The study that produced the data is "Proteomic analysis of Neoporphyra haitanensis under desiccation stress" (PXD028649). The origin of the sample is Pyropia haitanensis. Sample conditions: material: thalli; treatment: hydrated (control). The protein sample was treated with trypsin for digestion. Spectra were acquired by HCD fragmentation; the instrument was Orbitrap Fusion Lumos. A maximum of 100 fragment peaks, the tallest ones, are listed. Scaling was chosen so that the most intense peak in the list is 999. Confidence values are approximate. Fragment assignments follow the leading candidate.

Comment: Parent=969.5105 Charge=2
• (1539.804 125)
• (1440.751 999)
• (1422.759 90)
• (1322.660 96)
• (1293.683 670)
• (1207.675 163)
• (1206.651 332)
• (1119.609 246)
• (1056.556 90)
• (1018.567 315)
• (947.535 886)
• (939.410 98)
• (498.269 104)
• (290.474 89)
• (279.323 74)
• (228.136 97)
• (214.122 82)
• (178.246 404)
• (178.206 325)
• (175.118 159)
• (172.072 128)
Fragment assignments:
- y14, 1440.751
- y9, 947.535
- y13, 1293.683
- y12, 1206.651
- y10, 1018.567
- y11, 1119.609
- y1, 175.118
- b2, 172.072
- y15, 1539.804
- b5, 498.269
- int NL, 228.136
- y14-H2O, 1422.759
Candidates, best first:
* GNLNVFSSTAPYAATGVLR (confident)
Modified residues: none | Theoretical neutral mass: 1937.0007 Da | Precursor error: +3.0 ppm | Matched intensity: 75% | Backbone bonds with an ion: 9 of 18 | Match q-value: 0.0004 | Protein: Uncharacterized protein (I4F81_004665, A0ACC3BWL1) | Residues: 330-348 | Order taken from the database: G1-N2, L3-N4, P11-L18